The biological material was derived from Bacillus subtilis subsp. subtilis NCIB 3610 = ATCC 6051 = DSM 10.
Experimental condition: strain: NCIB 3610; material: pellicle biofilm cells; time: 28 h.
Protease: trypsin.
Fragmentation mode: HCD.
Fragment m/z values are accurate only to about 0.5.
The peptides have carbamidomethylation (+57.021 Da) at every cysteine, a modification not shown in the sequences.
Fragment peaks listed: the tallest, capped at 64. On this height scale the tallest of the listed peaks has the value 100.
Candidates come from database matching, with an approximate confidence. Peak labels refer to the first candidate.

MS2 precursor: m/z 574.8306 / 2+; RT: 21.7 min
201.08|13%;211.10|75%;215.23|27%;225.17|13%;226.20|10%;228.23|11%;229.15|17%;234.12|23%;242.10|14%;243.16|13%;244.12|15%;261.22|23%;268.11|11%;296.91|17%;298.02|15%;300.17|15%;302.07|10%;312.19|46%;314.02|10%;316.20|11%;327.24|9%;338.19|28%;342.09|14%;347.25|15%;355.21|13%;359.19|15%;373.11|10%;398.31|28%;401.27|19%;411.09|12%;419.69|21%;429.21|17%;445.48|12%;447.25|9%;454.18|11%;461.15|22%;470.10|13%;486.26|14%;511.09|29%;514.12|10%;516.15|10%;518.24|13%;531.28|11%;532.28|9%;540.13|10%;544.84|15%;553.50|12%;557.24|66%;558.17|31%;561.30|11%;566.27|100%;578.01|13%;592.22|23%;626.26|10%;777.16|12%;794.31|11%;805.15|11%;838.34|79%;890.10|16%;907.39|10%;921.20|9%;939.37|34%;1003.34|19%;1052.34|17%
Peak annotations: {"y(4)": 592.22, "y(4)(2+)": 296.91, "y(6) +SD": 794.31, "y(7) +I": 907.39, "b(2) +KL": 242.10, "b(3) +I": 355.21, "b(5) +SD": 557.24, "b(2)-NH3": 225.17, "b(3)-NH3": 338.19, "a(3)": 327.24, "prec-H2O(2+)": 566.27, "b(5)+i": 558.17}
Possible peptides:
  KLISDNRFR | 90%
Modified residues: none
Elemental formula: C50H85N17O14
Theoretical neutral mass: 1147.6462 Da
Precursor mass error: +0.4 ppm
Cleavages seen: 3 of 8
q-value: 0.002
From protein: Uncharacterized protein YxbC (yxbC, P46327)
Organism: Bacillus subtilis
Observed mass: 1147.647 Da
Residues whose order the peaks leave open: K1-L2, S4-D5, N6-R9